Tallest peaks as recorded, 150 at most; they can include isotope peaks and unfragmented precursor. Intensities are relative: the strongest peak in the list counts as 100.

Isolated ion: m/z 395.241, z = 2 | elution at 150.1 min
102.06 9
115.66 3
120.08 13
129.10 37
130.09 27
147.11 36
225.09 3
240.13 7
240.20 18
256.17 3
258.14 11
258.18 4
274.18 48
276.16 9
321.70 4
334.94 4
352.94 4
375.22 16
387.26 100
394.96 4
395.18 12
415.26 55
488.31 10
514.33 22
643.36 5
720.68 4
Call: LTSLVQ[+0.9840]K [low]; LTSIVQ[+0.9840]K [low]
I/L variants: identical fragment masses.
Precursor neutral mass: 788.467 Da
Peak identities (best match): y1-H2O = 129.10, y1-NH3 = 130.09, y1 = 147.11, y2-H2O = 258.14, a3 = 274.18, y2 = 276.16, y3 = 375.22, b4 = 415.26, y4 = 488.31, b5 = 514.33, b6 = 643.36

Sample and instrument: Species of origin: Saccharomyces cerevisiae. Proteolysis was carried out with trypsin. Measurements were performed with Orbitrap Exploris 480 as the instrument.